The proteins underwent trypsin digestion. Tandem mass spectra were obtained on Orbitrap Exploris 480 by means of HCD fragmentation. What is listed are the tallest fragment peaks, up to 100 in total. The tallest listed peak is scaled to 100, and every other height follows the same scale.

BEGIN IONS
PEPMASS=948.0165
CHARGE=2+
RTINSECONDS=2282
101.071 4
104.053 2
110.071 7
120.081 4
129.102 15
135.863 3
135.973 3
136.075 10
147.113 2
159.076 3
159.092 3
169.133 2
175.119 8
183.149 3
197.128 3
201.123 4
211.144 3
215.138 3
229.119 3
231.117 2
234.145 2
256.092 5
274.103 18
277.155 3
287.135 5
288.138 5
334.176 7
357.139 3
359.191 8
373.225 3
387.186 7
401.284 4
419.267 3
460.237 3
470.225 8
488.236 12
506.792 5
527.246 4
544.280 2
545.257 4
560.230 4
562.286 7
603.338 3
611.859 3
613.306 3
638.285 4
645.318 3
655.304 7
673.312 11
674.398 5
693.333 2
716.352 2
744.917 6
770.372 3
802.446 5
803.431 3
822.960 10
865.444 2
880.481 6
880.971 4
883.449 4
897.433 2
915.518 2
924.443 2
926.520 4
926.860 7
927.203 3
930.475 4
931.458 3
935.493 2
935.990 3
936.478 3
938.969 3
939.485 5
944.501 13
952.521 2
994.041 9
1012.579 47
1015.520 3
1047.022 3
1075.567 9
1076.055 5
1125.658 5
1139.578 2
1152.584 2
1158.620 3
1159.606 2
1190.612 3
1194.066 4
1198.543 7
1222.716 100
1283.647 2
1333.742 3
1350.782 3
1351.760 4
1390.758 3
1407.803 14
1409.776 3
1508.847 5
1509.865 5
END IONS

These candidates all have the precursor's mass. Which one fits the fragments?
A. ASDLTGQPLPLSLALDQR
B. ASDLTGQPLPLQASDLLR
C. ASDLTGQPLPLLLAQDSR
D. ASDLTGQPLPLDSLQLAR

Result: B, ASDLTGQPLPLQASDLLR. The b and y ion matches total 19 for A, 21 for B, 19 for C and 19 for D.

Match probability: 0.99
Fragment ions:
1222.72,y_11
1012.58,y_9
274.10,b_3
1407.80,y_13
488.24,b_5
673.31,b_7
1075.57,b_11-H2O
175.12,y_1
470.23,b_5-H2O
359.19,a_4
387.19,b_4
655.30,b_7-H2O
1125.66,y_10
802.45,y_7
256.09,b_3-H2O
939.49,parent-NH3(2+)
287.14,internal-TGQ
506.79,y_9(2+)
1508.85,y_14
401.28,y_3
201.12,internal-DL-CO
545.26,b_6
883.45,b_9
101.07,immonium Q
527.25,b_6-H2O
197.13,internal-LT-H2O
1333.74,y_12-NH3
603.34,y_5
183.15,internal-PL-CO
215.14,internal-LT
460.24,a_5
1390.76,y_13-NH3
1350.78,y_12
159.08,b_2
229.12,internal-DL
611.86,y_11(2+)
211.14,internal-PL
770.37,b_8
645.32,a_7
915.52,y_8
865.44,b_9-H2O